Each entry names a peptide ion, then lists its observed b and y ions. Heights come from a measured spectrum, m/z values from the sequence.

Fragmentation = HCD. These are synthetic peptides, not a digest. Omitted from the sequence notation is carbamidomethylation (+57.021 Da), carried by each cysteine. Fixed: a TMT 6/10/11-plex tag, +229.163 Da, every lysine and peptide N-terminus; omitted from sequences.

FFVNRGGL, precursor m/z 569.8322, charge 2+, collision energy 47
```text
#1 mass=132.1019 rel=25 label=y1+
#2 mass=189.1234 rel=13 label=y2+
#3 mass=246.1448 rel=3 label=y3+
#4 mass=377.2386 rel=90 label=b1+
#5 mass=402.2459 rel=11 label=y4+
#6 mass=447.2634 rel=3 label=b5++
#7 mass=475.7741 rel=1 label=b6++
#8 mass=516.2889 rel=10 label=y5+
#9 mass=524.3070 rel=100 label=b2+
#10 mass=615.3573 rel=9 label=y6+
#11 mass=623.3754 rel=29 label=b3+
#12 mass=737.4184 rel=16 label=b4+
#13 mass=762.4257 rel=10 label=y7+
```

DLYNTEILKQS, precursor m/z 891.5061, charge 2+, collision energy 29
```text
#1 mass=345.1971 rel=72 label=b1+
#2 mass=458.2812 rel=47 label=b2+
#3 mass=591.3663 rel=41 label=y3+
#4 mass=621.3445 rel=32 label=b3+
#5 mass=704.4504 rel=32 label=y4+
#6 mass=735.3875 rel=25 label=b4+
#7 mass=774.9555 rel=100 label=b9++
#8 mass=817.5345 rel=22 label=y5+
#9 mass=836.4351 rel=14 label=b5+
#10 mass=838.9848 rel=92 label=b10++
#11 mass=946.5771 rel=13 label=y6+
#12 mass=965.4777 rel=38 label=b6+
#13 mass=1047.6248 rel=16 label=y7+
#14 mass=1078.5618 rel=30 label=b7+
#15 mass=1161.6677 rel=21 label=y8+
#16 mass=1191.6459 rel=19 label=b8+
#17 mass=1324.7310 rel=16 label=y9+
#18 mass=1437.8151 rel=12 label=y10+
```

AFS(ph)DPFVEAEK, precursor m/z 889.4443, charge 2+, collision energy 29
```text
#1 mass=301.2073 rel=18 label=b1+
#2 mass=376.2757 rel=29 label=y1+
#3 mass=448.2757 rel=11 label=b2+
#4 mass=505.3183 rel=10 label=y2+
#5 mass=576.3555 rel=20 label=y3+
#6 mass=705.3980 rel=12 label=y4+
#7 mass=730.3010 rel=43 label=b4+
#8 mass=804.4664 rel=18 label=y5+
#9 mass=1048.5876 rel=100 label=y7+
#10 mass=1163.6146 rel=14 label=y8+
#11 mass=1202.5332 rel=5 label=b8+
#12 mass=1402.6129 rel=4 label=b10+
```

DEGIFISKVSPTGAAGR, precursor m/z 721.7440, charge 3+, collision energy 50
```text
#1 mass=175.1190 rel=53 label=y1+
#2 mass=232.1404 rel=11 label=y2+
#3 mass=303.1775 rel=10 label=y3+
#4 mass=345.1971 rel=79 label=b1+
#5 mass=374.2146 rel=7 label=y4+
#6 mass=431.2361 rel=15 label=y5+
#7 mass=474.2397 rel=48 label=b2+
#8 mass=531.2612 rel=100 label=b3+
#9 mass=586.8511 rel=2 label=y10++
#10 mass=629.3365 rel=24 label=y7+
#11 mass=644.3453 rel=76 label=b4+
#12 mass=674.8975 rel=11 label=b8++
#13 mass=716.3686 rel=17 label=y8+
#14 mass=724.4317 rel=4 label=b9++
#15 mass=767.9477 rel=2 label=b10++
#16 mass=791.4137 rel=46 label=b5+
#17 mass=815.4370 rel=9 label=y9+
#18 mass=904.4977 rel=10 label=b6+
#19 mass=991.5298 rel=5 label=b7+
#20 mass=1259.7269 rel=2 label=y11+
```

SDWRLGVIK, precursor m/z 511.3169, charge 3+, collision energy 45
```text
#1 mass=317.2022 rel=18 label=b1+
#2 mass=376.2757 rel=55 label=y1+
#3 mass=387.7084 rel=6 label=b4++
#4 mass=432.2292 rel=100 label=b2+
#5 mass=457.8211 rel=2 label=y6++
#6 mass=472.7612 rel=3 label=b6++
#7 mass=489.3598 rel=37 label=y2+
#8 mass=522.2954 rel=2 label=b7++
#9 mass=550.8607 rel=26 label=y7++
#10 mass=578.8375 rel=1 label=b8++
#11 mass=588.4282 rel=6 label=y3+
#12 mass=618.3085 rel=12 label=b3+
#13 mass=645.4497 rel=24 label=y4+
#14 mass=758.5338 rel=13 label=y5+
#15 mass=1043.5835 rel=2 label=b7+
```

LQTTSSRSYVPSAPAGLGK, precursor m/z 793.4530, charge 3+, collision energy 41
```text
#1 mass=343.2543 rel=51 label=b1+
#2 mass=376.2757 rel=38 label=y1+
#3 mass=386.2499 rel=16 label=y6++
#4 mass=421.7685 rel=4 label=y7++
#5 mass=433.2972 rel=93 label=y2+
#6 mass=471.3128 rel=34 label=b2+
#7 mass=502.2903 rel=25 label=b7++
#8 mass=545.8063 rel=14 label=b8++
#9 mass=546.3813 rel=22 label=y3+
#10 mass=572.3605 rel=18 label=b3+
#11 mass=603.4027 rel=64 label=y4+
#12 mass=627.3380 rel=22 label=b9++
#13 mass=673.4082 rel=19 label=b4+
#14 mass=674.4398 rel=40 label=y5+
#15 mass=676.8722 rel=14 label=b10++
#16 mass=760.4402 rel=20 label=b5+
#17 mass=768.9146 rel=22 label=b12++
#18 mass=771.4926 rel=100 label=y6+
#19 mass=804.4332 rel=14 label=b13++
#20 mass=842.5297 rel=19 label=y7+
#21 mass=847.4723 rel=9 label=b6+
#22 mass=853.4753 rel=4 label=y15++
#23 mass=888.4781 rel=5 label=b15++
#24 mass=903.9992 rel=6 label=y16++
#25 mass=916.9888 rel=9 label=b16++
#26 mass=929.5618 rel=12 label=y8+
#27 mass=1003.5734 rel=4 label=b7+
#28 mass=1018.5523 rel=7 label=y18++
#29 mass=1026.6145 rel=41 label=y9+
#30 mass=1125.6830 rel=3 label=y10+
#31 mass=1253.6687 rel=3 label=b9+
```

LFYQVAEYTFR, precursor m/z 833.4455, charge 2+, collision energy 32
```text
#1 mass=175.1190 rel=43 label=y1+
#2 mass=322.1874 rel=8 label=y2+
#3 mass=343.2543 rel=100 label=b1+
#4 mass=423.2350 rel=8 label=y3+
#5 mass=490.3227 rel=58 label=b2+
#6 mass=586.2984 rel=54 label=y4+
#7 mass=653.3860 rel=31 label=b3+
#8 mass=715.3409 rel=8 label=y5+
#9 mass=781.4446 rel=59 label=b4+
#10 mass=786.3781 rel=29 label=y6+
#11 mass=880.5130 rel=42 label=b5+
#12 mass=885.4465 rel=29 label=y7+
#13 mass=951.5501 rel=35 label=b6+
#14 mass=1013.5051 rel=32 label=y8+
#15 mass=1080.5928 rel=60 label=b7+
#16 mass=1176.5684 rel=56 label=y9+
#17 mass=1243.6560 rel=16 label=b8+
#18 mass=1323.6368 rel=95 label=y10+
#19 mass=1344.7037 rel=12 label=b9+
#20 mass=1491.7721 rel=8 label=b10+
```

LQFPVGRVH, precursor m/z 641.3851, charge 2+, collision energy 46
```text
#1 mass=156.0768 rel=100 label=y1+
#2 mass=255.1452 rel=10 label=y2+
#3 mass=343.2543 rel=41 label=b1+
#4 mass=411.2463 rel=8 label=y3+
#5 mass=468.2677 rel=6 label=y4+
#6 mass=471.3128 rel=74 label=b2+
#7 mass=618.3813 rel=52 label=b3+
#8 mass=664.3889 rel=17 label=y6+
#9 mass=715.4340 rel=6 label=b4+
#10 mass=811.4573 rel=7 label=y7+
#11 mass=814.5024 rel=4 label=b5+
#12 mass=871.5239 rel=7 label=b6+
#13 mass=939.5159 rel=5 label=y8+
```

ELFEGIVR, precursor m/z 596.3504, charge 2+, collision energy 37
```text
#1 mass=175.1190 rel=100 label=y1+
#2 mass=274.1874 rel=7 label=y2+
#3 mass=359.2128 rel=42 label=b1+
#4 mass=387.2714 rel=2 label=y3+
#5 mass=444.2929 rel=64 label=y4+
#6 mass=472.2969 rel=30 label=b2+
#7 mass=573.3355 rel=9 label=y5+
#8 mass=619.3653 rel=29 label=b3+
#9 mass=720.4039 rel=24 label=y6+
#10 mass=748.4079 rel=33 label=b4+
#11 mass=805.4293 rel=93 label=b5+
#12 mass=833.4880 rel=34 label=y7+
#13 mass=918.5134 rel=49 label=b6+
#14 mass=1017.5818 rel=16 label=b7+
```

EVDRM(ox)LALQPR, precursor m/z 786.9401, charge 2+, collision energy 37
```text
#1 mass=175.1190 rel=31 label=y1+
#2 mass=272.1717 rel=46 label=y2+
#3 mass=359.2128 rel=34 label=b1+
#4 mass=400.2303 rel=10 label=y3+
#5 mass=458.2812 rel=12 label=b2+
#6 mass=500.7897 rel=35 label=y8++
#7 mass=513.3143 rel=11 label=y4+
#8 mass=530.7866 rel=3 label=b7++
#9 mass=573.3082 rel=100 label=b3+
#10 mass=584.3515 rel=23 label=y5+
#11 mass=587.3286 rel=3 label=b8++
#12 mass=607.8373 rel=16 label=y10++
#13 mass=651.3579 rel=16 label=b9++
#14 mass=697.4355 rel=30 label=y6+
#15 mass=699.8843 rel=7 label=b10++
#16 mass=729.4092 rel=19 label=b4+
#17 mass=844.4709 rel=6 label=y7+
#18 mass=1000.5720 rel=10 label=y8+
#19 mass=1173.6499 rel=5 label=b8+
#20 mass=1301.7085 rel=6 label=b9+
#21 mass=1398.7612 rel=4 label=b10+
```

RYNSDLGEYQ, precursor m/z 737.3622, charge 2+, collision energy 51
```text
#1 mass=147.0764 rel=8 label=y1+
#2 mass=386.2713 rel=23 label=b1+
#3 mass=433.2219 rel=100 label=b5++
#4 mass=518.2747 rel=5 label=b7++
#5 mass=549.3347 rel=10 label=b2+
#6 mass=663.3776 rel=7 label=b3+
#7 mass=750.4096 rel=14 label=b4+
#8 mass=865.4365 rel=48 label=b5+
#9 mass=978.5206 rel=6 label=b6+
#10 mass=1035.5421 rel=5 label=b7+
```